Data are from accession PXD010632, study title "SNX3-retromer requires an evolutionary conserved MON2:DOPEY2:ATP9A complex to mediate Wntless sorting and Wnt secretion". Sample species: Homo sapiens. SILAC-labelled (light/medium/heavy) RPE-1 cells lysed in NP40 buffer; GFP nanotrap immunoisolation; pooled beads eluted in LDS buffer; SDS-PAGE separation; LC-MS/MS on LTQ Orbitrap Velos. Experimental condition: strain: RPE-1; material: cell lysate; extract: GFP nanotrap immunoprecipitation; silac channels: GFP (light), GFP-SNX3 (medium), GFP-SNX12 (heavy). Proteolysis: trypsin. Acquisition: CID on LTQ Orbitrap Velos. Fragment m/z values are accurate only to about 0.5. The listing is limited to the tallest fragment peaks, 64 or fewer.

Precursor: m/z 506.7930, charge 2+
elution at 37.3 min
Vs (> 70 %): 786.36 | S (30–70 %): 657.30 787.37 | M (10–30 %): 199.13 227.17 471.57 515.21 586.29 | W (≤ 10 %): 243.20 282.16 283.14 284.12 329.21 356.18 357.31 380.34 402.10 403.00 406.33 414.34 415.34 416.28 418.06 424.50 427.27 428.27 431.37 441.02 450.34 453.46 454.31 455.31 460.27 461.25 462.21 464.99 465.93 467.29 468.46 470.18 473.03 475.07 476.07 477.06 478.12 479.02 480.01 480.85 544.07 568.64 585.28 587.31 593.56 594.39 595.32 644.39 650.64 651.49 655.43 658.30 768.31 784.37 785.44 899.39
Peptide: LLEAASVSSK[Label:13C(6)15N(2)] [very high]
Mods: a heavy SILAC label on K10
Elemental formula: C37[13C]6H77N9[15N]2O16
Theoretical neutral mass: 1011.5692 Da
Precursor mass error: +2.2 ppm
Bonds covered: 6 of 9
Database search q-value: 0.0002
Protein match: Desmoplakin (DSP, P15924)
Location: 2802-2811
Organism: Homo sapiens
Order not fixed by the main ion series: V7-K10
Peak annotations:
199.13	a2
227.17	b2
356.18	b3
427.27	b4
428.27	y4
515.21	y5
585.28	b6
586.29	y6
587.31	y6 13C
657.30	y7
658.30	y7 13C
786.36	y8
787.37	y8 13C
899.39	y9